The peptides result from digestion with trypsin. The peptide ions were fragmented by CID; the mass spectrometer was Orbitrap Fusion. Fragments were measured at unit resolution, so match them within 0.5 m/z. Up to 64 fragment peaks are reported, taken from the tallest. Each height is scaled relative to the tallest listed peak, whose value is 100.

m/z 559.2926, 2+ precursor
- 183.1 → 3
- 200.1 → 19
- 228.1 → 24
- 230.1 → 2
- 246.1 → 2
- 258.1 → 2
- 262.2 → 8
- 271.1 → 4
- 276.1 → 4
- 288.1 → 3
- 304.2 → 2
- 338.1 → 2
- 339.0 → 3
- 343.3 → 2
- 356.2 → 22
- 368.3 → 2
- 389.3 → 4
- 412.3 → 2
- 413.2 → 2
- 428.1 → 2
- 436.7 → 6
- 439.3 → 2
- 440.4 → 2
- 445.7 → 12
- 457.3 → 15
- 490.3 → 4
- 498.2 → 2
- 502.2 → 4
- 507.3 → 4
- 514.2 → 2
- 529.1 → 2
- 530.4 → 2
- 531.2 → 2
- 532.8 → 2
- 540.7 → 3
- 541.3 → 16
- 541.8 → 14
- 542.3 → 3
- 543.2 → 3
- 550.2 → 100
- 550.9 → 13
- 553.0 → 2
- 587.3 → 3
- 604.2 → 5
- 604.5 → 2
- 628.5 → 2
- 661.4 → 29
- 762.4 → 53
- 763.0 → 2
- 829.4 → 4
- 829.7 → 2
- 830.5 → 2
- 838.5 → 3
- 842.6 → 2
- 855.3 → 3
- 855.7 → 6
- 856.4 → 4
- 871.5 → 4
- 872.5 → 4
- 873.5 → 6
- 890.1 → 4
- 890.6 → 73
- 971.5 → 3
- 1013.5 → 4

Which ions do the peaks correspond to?
200.1 a2; 228.1 b2; 258.1 y2-18; 276.1 y2; 356.2 b3; 389.3 y3; 439.3 b4-18; 445.7 y8^2; 457.3 b4; 490.3 y4; 502.2 y9^2; 514.2 b5; 550.2 precursor-18^2; 587.3 y5-17; 661.4 y6; 762.4 y7; 872.5 y8-18; 873.5 y8-17; 890.6 y8; 971.5 b9

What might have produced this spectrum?
1) NLQTGNTLEK [confident, 99%]

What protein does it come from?
Elongation factor P (AB1Y20_008681, A0AB34IU31), residues 79 to 88.